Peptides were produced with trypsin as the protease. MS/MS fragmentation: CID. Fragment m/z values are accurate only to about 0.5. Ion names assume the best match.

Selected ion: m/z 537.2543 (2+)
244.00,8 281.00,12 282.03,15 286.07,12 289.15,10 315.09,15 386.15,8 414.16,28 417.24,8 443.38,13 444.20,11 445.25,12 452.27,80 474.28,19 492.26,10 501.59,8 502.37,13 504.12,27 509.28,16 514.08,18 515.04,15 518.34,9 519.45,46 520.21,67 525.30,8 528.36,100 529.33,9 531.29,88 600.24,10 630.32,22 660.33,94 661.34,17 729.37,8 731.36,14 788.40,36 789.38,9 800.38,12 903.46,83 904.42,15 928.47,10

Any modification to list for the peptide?
No, nothing to report.

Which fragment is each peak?
mz,ion
289.15,y2
417.24,y3
474.28,y4
531.29,y5
660.33,y6
731.36,y7
788.40,y8
903.46,y9
452.27,y9^2
286.07,b3
414.16,b5
600.24,b7
525.30,b6-H2O
528.36,prec-H2O^2
661.34,y6 isotope
789.38,y8 isotope
904.42,y9 isotope

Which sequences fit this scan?
  AVDGAEGGQNR, probability 99%

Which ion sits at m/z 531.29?
Assignment for m/z 531.29: y5, i.e. the last 5 residues (GGQNR), charge 1+.